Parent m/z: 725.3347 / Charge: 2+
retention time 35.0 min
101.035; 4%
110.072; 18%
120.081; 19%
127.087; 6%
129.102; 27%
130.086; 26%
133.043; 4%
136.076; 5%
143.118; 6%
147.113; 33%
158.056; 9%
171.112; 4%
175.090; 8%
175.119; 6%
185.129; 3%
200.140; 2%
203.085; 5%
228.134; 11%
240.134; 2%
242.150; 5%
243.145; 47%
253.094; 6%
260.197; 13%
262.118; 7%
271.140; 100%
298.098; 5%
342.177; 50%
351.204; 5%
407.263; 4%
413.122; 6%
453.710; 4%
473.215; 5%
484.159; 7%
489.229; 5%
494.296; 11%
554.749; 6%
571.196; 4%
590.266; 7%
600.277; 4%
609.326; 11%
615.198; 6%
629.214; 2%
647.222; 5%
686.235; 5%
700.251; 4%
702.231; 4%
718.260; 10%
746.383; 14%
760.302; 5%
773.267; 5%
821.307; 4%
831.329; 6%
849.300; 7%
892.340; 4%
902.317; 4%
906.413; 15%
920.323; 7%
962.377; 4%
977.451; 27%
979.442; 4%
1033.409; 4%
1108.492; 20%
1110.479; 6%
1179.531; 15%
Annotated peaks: 147.11 -> y_1+ +K; 260.20 -> y_2+ +L; 407.26 -> y_3+ +F; 494.30 -> y_4+ +S; 609.33 -> y_5+ +D; 746.38 -> y_6+ +H; 906.41 -> y_7+ +C[+57.0215]; 453.71 -> y_7++; 977.45 -> y_8+ +A; 489.23 -> y_8++; 1108.49 -> y_9+ +M; 554.75 -> y_9++; 1179.53 -> y_10+ +A; 590.27 -> y_10++; 101.04 -> b_1+ +[+43.0058]-G; 158.06 -> b_2+ +G; 271.14 -> b_3+ +L; 342.18 -> b_4+ +A; 473.22 -> b_5+ +M; 129.10 -> y_1-H2O+; 130.09 -> y_1-NH3+; 243.15 -> a_3+; 143.12 -> internal GL-CO; 171.11 -> internal GL; 175.09 -> internal AM-CO; 185.13 -> internal LA; 203.09 -> internal AM; 242.15 -> internal GLA; 253.09 -> internal HD; 298.10 -> internal C[+57.0215]H; 413.12 -> internal C[+57.0215]HD; 484.16 -> internal AC[+57.0215]HD; 110.07 -> H immonium; 120.08 -> F immonium; 133.04 -> C(cam) immonium
Leading candidate: [+43.0058]-GGLAMAC[+57.0215]HDSFLK (prob. 0.99)
Mods: carbamylation on the N-terminus and carbamidomethylation on C7
Molecular formula: C61H96N18O19S2
Calculated mass: 1448.6541 Da
Precursor mass error: +0.5 ppm
Intensity explained: 79%
From protein: Protein S100-A11 (S100A11, P31949)
Observed mass: 1448.655 Da
Residues whose order the peaks leave open: none

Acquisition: Source species: Homo sapiens. Conditions of this sample: material: lung tissue; clinical group: lung squamous cell carcinoma tumor; method: label-free LC-MS/MS, Q Exactive, basic reversed-phase fractionation; fraction: bRPLC fraction 07. Fragmentation = HCD.